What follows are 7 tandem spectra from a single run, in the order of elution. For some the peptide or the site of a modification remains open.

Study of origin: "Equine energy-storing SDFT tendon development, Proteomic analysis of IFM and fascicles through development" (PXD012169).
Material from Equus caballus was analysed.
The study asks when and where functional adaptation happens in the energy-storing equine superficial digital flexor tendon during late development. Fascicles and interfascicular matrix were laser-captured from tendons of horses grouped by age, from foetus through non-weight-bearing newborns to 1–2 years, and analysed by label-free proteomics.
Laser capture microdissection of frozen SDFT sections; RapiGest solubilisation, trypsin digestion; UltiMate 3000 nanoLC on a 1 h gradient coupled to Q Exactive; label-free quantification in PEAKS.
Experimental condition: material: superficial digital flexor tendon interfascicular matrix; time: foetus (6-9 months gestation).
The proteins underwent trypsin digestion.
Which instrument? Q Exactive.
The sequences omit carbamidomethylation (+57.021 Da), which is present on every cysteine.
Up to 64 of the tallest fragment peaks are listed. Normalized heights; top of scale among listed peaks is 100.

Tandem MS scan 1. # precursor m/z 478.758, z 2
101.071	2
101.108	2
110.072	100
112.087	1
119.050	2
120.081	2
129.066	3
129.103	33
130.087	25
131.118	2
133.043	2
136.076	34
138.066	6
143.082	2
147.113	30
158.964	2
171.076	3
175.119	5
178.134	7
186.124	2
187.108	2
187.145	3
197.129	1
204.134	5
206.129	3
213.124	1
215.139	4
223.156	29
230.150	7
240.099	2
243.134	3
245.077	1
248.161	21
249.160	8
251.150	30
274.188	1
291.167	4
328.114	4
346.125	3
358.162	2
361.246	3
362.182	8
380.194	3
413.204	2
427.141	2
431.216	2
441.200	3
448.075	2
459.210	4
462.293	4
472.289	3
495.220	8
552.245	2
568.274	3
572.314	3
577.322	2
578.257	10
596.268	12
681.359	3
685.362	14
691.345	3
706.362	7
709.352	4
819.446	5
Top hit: HLEDTLTK [0.99]
Assignments: 101.108: Imm-K; 110.072: Imm-H; 129.103: y1-H2O; 130.087: y1-NH3; 147.113: y1; 187.145: internal-TL-CO; 197.129: internal-TL-H2O; 215.139: internal-TL; 223.156: a2; 230.150: y2-H2O; 243.134: internal-LE; 245.077: internal-ED; 248.161: y2; 251.150: b2; 328.114: internal-EDT-H2O; 346.125: internal-EDT; 358.162: internal-LED; 361.246: y3; 362.182: b3-H2O; 380.194: b3; 431.216: internal-DTLT; 459.210: internal-LEDT; 462.293: y4; 495.220: b4; 568.274: a5; 577.322: y5; 578.257: b5-H2O; 596.268: b5; 681.359: a6; 691.345: b6-H2O; 706.362: y6; 709.352: b6; 819.446: y7

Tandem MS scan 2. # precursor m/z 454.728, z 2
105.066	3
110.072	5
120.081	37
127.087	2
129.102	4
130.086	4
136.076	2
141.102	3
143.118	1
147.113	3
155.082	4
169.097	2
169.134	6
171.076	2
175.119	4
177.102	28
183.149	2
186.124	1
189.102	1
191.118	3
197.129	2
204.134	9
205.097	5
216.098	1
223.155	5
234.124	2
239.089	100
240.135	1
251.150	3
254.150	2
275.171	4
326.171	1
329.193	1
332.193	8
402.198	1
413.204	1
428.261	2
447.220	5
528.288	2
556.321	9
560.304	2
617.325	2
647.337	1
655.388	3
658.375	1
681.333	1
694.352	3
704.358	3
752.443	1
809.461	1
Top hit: no confident match

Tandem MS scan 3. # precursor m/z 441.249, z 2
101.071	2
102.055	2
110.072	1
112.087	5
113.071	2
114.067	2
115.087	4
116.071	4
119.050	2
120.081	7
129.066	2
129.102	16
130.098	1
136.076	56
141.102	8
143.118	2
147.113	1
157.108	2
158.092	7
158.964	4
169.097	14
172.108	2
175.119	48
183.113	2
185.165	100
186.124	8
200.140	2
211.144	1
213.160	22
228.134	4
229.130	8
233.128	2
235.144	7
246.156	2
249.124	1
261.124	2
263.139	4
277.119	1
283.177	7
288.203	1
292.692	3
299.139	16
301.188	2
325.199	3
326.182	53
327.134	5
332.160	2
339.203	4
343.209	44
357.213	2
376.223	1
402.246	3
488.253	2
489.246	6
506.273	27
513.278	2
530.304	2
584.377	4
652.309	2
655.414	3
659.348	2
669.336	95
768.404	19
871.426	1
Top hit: IVYYPAR [0.99]
Assignments: 112.087: Imm-R-NH3; 136.076: Imm-Y; 141.102: internal-PA-CO; 157.108: y1-H2O; 158.092: y1-NH3; 169.097: internal-PA; 175.119: y1; 185.165: a2; 213.160: b2; 229.130: y2-NH3; 233.128: internal-YP-CO; 235.144: internal-VY-CO; 246.156: y2; 261.124: internal-YP; 263.139: internal-VY; 299.139: internal-YY-CO; 325.199: y3-H2O; 326.182: y3-NH3; 327.134: internal-YY; 332.160: internal-YPA; 343.209: y3; 376.223: b3; 489.246: y4-NH3; 506.273: y4; 652.309: y5-NH3; 669.336: y5; 768.404: y6

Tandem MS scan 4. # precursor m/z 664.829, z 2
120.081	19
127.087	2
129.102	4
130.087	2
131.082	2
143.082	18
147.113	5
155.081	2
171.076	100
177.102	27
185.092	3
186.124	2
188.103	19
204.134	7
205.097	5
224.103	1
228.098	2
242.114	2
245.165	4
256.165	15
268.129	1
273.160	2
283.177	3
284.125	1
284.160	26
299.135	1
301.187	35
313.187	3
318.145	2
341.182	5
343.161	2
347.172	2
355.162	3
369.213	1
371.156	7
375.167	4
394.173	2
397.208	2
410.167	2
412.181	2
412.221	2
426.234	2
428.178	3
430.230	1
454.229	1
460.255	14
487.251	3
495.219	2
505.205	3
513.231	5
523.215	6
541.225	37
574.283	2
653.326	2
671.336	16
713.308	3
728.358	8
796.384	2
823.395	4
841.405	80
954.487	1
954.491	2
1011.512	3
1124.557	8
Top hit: not identified

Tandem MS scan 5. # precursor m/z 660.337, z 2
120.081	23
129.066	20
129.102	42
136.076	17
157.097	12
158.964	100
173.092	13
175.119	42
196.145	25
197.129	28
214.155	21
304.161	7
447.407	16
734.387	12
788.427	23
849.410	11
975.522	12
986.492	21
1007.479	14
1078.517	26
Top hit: QLAGTDMEISVR [0.90]
Assignments: 175.119: y1; 214.155: a2; 734.387: y6; 849.410: y7; 1007.479: y9; 1078.517: y10

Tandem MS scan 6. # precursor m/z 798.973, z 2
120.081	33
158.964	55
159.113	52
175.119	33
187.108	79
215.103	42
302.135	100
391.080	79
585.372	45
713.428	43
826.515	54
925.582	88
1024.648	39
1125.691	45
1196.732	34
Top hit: SVDVATVVIQPTVLR [0.99]
Assignments: 159.113: a2; 175.119: y1; 187.108: b2; 215.103: internal-VD; 302.135: b3; 585.372: y5; 713.428: y6; 826.515: y7; 925.582: y8; 1024.648: y9; 1125.691: y10; 1196.732: y11

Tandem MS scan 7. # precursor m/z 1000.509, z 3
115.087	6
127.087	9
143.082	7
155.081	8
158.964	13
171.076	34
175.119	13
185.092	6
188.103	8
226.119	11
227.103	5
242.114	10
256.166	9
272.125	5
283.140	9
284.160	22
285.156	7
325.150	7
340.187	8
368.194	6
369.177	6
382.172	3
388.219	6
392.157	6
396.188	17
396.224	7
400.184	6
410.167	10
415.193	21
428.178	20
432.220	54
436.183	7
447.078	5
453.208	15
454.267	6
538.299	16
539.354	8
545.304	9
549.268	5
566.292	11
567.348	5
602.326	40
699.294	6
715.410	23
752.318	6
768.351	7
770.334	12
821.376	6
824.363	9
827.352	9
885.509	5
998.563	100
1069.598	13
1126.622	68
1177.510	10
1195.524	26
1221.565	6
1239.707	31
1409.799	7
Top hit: unknown